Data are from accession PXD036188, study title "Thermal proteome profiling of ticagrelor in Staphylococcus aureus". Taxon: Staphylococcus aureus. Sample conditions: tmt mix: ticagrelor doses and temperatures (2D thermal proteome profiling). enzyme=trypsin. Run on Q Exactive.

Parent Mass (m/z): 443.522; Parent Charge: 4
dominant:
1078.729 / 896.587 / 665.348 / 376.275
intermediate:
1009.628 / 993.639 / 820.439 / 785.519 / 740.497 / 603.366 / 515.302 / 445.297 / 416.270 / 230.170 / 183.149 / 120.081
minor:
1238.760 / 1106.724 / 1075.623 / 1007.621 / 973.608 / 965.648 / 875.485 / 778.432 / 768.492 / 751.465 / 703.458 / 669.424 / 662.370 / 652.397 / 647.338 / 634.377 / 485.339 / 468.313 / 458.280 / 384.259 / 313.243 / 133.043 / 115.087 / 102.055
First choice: VRPSVK[+229.1629]PIC[+57.0215]EK[+229.1629]
Estimated confidence: 75%
Alternatives: other 25%
Peak labels:
102.055 Imm-E
120.081 b2-NH3++
133.043 Imm-C(cam)
230.170 whole tag
376.275 y1
647.338 y3-H2O
665.348 y3
778.432 y4
875.485 y5
896.587 b6
965.648 a7
993.639 b7
1078.729 a8
1106.724 b8